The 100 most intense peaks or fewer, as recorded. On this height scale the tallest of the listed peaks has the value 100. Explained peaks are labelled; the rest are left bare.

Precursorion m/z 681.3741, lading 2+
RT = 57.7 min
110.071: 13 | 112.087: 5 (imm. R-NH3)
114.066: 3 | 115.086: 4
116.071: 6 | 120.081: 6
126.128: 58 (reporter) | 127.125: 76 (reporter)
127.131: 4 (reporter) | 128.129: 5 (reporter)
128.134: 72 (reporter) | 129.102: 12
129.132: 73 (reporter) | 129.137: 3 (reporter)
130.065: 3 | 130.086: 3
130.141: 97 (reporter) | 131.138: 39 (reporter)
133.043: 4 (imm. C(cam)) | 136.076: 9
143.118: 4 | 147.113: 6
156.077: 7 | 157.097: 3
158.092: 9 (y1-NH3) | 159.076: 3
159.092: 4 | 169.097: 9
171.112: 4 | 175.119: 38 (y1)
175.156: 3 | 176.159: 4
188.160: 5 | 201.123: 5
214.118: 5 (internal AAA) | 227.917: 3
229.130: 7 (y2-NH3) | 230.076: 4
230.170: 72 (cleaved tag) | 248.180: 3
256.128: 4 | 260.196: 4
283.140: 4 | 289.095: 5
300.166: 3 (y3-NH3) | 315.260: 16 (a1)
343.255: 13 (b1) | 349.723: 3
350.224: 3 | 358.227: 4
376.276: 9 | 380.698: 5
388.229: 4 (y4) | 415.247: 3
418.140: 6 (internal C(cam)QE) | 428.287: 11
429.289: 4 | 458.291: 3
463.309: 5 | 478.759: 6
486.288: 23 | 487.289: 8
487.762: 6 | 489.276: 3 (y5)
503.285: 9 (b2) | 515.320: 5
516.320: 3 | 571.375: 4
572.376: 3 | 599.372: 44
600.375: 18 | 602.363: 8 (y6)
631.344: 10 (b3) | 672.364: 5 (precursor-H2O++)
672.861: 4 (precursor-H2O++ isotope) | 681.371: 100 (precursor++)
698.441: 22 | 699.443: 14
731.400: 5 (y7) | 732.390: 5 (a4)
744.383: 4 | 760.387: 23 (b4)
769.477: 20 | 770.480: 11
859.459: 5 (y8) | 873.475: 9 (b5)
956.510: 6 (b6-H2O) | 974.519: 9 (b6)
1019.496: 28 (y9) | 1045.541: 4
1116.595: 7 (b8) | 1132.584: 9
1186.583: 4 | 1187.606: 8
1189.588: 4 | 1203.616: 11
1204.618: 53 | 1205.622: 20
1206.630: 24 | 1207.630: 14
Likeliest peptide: (tmt)-IC(cam)QELTAAAR
Certainty: 99%
Next best: none
Modified residues: a TMT 6/10/11-plex tag on the N-terminus and carbamidomethylation on C2; Molecular formula: C54[13C]4H101N16[15N]O18S; Calculated monoisotopic mass: 1360.7336 Da; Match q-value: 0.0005; Measured neutral mass: 1360.734 Da

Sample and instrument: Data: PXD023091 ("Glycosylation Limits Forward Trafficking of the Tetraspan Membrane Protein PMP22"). The sample analysed here came from Homo sapiens. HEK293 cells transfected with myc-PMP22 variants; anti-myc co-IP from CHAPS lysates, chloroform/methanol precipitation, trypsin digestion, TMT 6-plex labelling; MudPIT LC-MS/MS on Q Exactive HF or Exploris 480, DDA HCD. The sample: strain: HEK293; material: cell lysate; treatment: anti-myc co-immunoprecipitation (PMP22 bait); extract: anti-myc immunoprecipitate; method: TMT 6-plex, MudPIT LC-MS/MS. Digestion protease: trypsin. Ion dissociation was performed by HCD.